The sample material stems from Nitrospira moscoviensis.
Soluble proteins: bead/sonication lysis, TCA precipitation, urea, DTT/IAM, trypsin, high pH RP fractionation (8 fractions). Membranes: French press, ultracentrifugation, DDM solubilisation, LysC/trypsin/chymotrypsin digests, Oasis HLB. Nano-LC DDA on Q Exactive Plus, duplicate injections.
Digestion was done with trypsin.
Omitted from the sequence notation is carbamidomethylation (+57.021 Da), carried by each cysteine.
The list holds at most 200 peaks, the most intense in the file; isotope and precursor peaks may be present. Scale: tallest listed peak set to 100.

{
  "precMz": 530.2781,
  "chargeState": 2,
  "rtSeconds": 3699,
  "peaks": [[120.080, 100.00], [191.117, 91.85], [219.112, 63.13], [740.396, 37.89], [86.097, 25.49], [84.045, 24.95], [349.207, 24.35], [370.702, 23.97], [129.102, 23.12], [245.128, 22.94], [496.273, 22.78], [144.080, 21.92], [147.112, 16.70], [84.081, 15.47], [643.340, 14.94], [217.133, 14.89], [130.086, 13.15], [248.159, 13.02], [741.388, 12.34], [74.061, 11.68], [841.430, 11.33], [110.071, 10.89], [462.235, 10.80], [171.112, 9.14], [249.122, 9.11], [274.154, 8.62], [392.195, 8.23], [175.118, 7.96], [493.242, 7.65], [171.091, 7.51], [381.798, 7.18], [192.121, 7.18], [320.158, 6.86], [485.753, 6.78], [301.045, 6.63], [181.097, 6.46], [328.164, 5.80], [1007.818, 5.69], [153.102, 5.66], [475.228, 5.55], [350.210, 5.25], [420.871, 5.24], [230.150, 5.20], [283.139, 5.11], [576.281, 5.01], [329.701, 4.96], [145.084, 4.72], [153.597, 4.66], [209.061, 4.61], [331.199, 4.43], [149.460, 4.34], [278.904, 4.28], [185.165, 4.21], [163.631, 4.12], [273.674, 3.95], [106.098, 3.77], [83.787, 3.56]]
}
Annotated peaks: y1 +K at 147.112, y2 +T at 248.159, y3 +T at 349.207, y4 +F at 496.273, y5 +F at 643.340, y6 +P at 740.396, y6++ at 370.702, y7 +T at 841.430, b2 +AF at 219.112, b3 +T at 320.158, y1-H2O at 129.102, y1-NH3 at 130.086, y2-H2O at 230.150, y3-H2O at 331.199, y8-H2O++ at 485.753, a2 at 191.117, int(PF-CO) at 217.133, int(PF) at 245.128, int(FT) at 249.122, int(PFF) at 392.195, int(FTPF) at 493.242, T immonium at 74.061, K-NH3 immonium at 84.081, F immonium at 120.080, a2 iso1 at 192.121, y3 iso1 at 350.210
Leading candidate: AFTPFFTTK
Confidence in the match: secure
PTMs: none; Elemental formula: C53H74N10O13; Error: -1.9 ppm; Cleavages seen: 7 of 8; Species: Nitrospira moscoviensis